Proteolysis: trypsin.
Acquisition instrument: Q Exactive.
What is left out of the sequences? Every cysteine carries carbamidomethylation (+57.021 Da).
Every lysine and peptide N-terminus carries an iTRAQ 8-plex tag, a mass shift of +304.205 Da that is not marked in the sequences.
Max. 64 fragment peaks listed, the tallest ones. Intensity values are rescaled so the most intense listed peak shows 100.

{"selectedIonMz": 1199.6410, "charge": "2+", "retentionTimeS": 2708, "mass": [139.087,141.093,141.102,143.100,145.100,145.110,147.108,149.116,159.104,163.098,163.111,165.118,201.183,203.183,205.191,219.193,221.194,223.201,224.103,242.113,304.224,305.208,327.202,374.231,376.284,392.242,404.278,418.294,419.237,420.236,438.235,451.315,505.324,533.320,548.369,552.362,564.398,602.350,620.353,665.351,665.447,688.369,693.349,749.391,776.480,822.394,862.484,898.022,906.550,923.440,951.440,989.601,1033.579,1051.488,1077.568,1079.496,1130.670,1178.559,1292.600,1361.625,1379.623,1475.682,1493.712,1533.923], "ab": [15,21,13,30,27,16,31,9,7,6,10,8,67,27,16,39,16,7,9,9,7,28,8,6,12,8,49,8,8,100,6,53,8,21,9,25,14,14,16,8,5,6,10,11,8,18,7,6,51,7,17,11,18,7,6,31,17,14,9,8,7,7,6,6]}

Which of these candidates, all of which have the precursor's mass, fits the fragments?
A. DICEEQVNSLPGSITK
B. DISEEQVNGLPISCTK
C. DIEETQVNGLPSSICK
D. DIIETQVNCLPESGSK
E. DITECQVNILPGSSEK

DICEEQVNSLPGSITK, candidate A. The b and y ion matches total 13 for A, 6 for B, 3 for C, 3 for D and 5 for E.

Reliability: 99%
Explained peaks: 224.103 is int(PGS-H2O), 242.113 is int(PGS), 305.208 is tag ion, 392.242 is a1, 420.236 is b1, 451.315 is y1, 505.324 is a2, 533.320 is b2, 552.362 is y2, 602.350 is y9-NH3 2+, 665.351 is a3, 665.447 is y3, 693.349 is b3, 822.394 is b4, 906.550 is y6, 923.440 is a5, 951.440 is b5, 1079.496 is b6, 1178.559 is b7, 1292.600 is b8, 1361.625 is b9-H2O, 1379.623 is b9, 1475.682 is b10-NH3